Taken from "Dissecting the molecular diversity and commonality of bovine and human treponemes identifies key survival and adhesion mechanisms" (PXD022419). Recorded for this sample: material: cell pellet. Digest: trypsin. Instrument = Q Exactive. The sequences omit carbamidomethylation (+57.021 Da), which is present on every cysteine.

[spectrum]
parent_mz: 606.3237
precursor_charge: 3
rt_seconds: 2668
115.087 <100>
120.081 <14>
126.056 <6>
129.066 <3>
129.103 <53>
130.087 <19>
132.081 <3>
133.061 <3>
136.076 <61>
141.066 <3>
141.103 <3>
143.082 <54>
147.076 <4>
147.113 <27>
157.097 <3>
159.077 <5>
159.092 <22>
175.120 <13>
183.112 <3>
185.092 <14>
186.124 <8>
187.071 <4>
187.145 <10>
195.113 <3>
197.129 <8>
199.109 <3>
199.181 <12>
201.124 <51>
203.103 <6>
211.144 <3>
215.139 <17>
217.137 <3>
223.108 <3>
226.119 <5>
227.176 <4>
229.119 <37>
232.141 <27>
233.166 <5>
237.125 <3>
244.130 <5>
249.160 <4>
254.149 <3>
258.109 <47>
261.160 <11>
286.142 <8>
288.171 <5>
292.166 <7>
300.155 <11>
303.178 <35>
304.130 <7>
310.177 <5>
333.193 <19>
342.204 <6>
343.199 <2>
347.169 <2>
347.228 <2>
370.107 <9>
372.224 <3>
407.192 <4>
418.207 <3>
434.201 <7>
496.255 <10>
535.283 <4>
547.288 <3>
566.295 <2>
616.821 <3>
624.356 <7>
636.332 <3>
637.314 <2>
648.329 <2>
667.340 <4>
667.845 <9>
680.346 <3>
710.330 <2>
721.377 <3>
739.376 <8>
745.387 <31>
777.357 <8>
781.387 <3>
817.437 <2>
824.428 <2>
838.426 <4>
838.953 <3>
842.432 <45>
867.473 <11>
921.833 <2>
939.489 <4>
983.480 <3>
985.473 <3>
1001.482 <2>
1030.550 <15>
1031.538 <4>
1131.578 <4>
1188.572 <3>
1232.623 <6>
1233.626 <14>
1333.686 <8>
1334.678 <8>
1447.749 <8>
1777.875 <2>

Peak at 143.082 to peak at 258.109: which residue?
The step is 115.027; aspartate (D) has residue mass 115.027 and matches it.

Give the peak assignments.
mz,ion
115.09,a2
129.10,y1-H2O
130.09,y1-NH3
136.08,Imm-Y
143.08,b2
147.11,y1
159.09,Imm-W
258.11,b3
300.16,int. ADL
333.19,y2
342.20,int. DLL
372.22,int. KDK
407.19,int. YKD
496.26,y3
566.30,y8++
616.82,y9++
624.36,y4
667.34,y10++
721.38,y5-H2O
739.38,y5
867.47,y6
1030.55,y7
1131.58,y8
1232.62,y9
1333.69,y10

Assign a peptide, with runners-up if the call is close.
AADLLTTTYKDKYWK (confidence 99%)

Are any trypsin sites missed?
2 left uncut: after K10 and K12.

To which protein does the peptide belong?
Leucine-rich repeat domain-containing protein (TPHV1_130036, A0A0B7GRF2, Treponema phagedenis), residues 387 to 401 (shared; other genes: 2).

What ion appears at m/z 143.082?
That peak, m/z 143.082, is b2: the first 2 residues (AA), charge 1+.

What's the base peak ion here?
Ion: a2. m/z: 115.087. Corresponds to the first 2 residues (AA), charge 1+, minus CO.